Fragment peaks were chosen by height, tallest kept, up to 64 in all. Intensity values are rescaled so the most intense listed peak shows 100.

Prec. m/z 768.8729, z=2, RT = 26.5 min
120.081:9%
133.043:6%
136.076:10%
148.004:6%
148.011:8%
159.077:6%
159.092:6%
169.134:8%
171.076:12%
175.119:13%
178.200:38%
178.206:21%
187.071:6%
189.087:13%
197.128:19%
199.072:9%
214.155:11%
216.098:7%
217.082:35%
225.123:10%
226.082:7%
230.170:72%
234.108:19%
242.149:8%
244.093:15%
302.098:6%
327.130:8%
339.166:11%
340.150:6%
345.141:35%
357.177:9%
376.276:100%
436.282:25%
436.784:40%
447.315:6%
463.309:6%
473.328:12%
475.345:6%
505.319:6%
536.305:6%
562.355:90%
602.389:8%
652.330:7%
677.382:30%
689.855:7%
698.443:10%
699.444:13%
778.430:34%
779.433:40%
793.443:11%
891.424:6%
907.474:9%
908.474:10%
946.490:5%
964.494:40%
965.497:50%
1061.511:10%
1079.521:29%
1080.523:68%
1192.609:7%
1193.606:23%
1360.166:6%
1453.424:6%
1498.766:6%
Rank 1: TDQLDGETDWK(tmt)
Confidence in the match: very strong
Precursor mass error: +0.4 ppm | Neutral mass: 1535.731 Da | Residues whose order the peaks leave open: T1-D2
Matched peaks:
376.276 y1
562.355 y2
230.170 whole tag
964.494 y6
345.141 b3
217.082 b2
778.430 y4
677.382 y3
1079.521 y7
189.087 a2
1061.511 y7-18
908.474 y5 13C
357.177 internal DQL
907.474 y5
199.072 b2-18
327.130 b3-18
1192.609 y8
302.098 internal DGE
159.092 imm W
946.490 y6-18

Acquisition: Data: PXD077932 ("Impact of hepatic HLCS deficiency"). The sample comes from Mus musculus. Conditions of this sample: run type: fraction series; material: liver; genotype: Hlcs floxed; time: 24 h fasted; tmt mix: eGFP-injected control and iCre-injected Hlcs liver knockout; fraction: 1. Enzyme: trypsin. How were the spectra acquired? On Orbitrap Fusion Lumos, using HCD.